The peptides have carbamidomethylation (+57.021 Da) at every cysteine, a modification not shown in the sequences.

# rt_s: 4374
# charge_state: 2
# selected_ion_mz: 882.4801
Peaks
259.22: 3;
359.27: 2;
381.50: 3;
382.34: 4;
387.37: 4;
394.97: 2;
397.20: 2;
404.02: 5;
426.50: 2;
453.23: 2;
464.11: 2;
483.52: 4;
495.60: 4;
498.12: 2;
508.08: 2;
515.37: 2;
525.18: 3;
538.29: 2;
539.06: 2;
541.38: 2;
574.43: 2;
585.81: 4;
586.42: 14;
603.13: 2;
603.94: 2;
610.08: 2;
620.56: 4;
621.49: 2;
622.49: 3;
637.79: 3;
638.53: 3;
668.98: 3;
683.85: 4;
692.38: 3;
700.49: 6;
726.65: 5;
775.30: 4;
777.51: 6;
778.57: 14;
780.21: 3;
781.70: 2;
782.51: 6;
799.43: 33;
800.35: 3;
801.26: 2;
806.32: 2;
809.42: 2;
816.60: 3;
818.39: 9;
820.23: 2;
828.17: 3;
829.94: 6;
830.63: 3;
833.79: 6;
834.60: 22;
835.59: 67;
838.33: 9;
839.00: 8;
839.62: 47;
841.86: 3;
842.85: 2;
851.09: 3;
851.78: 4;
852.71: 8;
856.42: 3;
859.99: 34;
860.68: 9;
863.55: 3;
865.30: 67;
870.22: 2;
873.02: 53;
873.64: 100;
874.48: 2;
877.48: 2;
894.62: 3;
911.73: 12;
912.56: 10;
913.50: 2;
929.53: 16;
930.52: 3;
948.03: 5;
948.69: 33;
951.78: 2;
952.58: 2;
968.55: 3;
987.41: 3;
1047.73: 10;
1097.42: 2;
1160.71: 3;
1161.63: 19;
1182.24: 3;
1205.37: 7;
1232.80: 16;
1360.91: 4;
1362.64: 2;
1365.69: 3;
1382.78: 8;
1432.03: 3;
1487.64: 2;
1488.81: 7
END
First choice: QFGAQANVIGPWIQTK[Label:13C(6)]
Estimated confidence: firm, 99%
Mods: a heavy SILAC label on K16
Bonds covered: 9 of 15
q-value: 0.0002
Order not fixed by the main ion series: Q1-G3, P11-I13, Q14-K16
Peak annotations:
  382.34 y3+
  778.57 y6+
  835.59 y7+
  948.69 y8+
  1047.73 y9+
  1161.63 y10+
  1232.80 y11+
  1360.91 y12+
  1432.03 y13+
  816.60 b8+
  929.53 b9+
  1382.78 b13+
  259.22 b2-NH3+
  387.37 b4-NH3+
  586.42 b6-NH3+
  700.49 b7-NH3+
  799.43 b8-NH3+
  968.55 b10-H2O+
  1365.69 b13-NH3+
  818.39 y15++ or y7-NH3+
  873.64 parent-H2O++
  800.35 b8-NH3+ iso1
  930.52 b9+ iso1

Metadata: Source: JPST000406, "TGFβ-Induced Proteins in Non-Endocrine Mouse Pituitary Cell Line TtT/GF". Organism(s): Mus musculus. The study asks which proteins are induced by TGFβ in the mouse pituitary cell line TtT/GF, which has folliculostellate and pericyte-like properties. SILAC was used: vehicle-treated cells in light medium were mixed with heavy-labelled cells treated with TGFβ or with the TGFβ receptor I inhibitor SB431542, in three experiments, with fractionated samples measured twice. Conditions of this sample: strain: TtT/GF; material: cultured cells; silac mix: vehicle (light) and SB431542 TGFβ receptor I inhibitor (heavy); fraction: fraction 14. Proteolytic enzyme: trypsin. Source instrument: LTQ Orbitrap. Low-resolution MS/MS; allow 0.5 m/z on fragment masses.